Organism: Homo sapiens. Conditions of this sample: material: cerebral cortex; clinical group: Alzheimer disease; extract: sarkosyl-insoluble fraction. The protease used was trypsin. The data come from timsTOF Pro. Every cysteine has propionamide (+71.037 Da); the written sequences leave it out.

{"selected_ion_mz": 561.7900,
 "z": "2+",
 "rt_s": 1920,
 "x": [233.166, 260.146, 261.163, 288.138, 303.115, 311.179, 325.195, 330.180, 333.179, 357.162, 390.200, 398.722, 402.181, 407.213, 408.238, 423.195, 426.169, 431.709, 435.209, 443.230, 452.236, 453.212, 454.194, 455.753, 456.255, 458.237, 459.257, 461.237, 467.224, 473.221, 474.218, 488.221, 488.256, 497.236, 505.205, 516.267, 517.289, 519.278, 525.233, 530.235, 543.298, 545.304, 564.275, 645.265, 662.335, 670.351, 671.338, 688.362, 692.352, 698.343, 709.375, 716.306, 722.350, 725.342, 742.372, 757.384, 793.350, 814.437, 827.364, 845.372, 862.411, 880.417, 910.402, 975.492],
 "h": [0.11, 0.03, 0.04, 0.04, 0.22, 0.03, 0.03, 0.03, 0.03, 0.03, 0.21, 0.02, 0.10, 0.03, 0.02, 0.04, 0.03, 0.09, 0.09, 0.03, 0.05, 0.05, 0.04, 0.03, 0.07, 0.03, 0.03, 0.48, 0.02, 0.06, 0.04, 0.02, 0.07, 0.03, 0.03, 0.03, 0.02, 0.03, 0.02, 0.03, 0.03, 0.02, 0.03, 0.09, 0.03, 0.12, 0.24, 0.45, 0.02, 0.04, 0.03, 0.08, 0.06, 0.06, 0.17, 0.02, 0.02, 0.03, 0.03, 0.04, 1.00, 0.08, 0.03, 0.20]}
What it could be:
#1 FLCQVAGDAK - 0.99
Explained intensity: 69%; Cleavages seen: 6 of 9; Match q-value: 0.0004; Source protein: Neural cell adhesion molecule 1 (NCAM1, P13591); Order not shown by the fragments: Q4-V5, D8-K10
Identified fragments:
233.166: a2
261.163: b2
288.138: int(LC)
303.115: int(CQ)
333.179: y3
390.200: y4
402.181: int(CQV)
407.213: a3
423.195: y8-NH3²⁺
431.709: y8²⁺
435.209: b3
443.230: y5-H2O
461.237: y5
473.221: int(CQVA)
488.256: y9²⁺
662.335: b5
670.351: y7-H2O
671.338: y7-NH3
688.362: y7
845.372: y8-NH3
862.411: y8
975.492: y9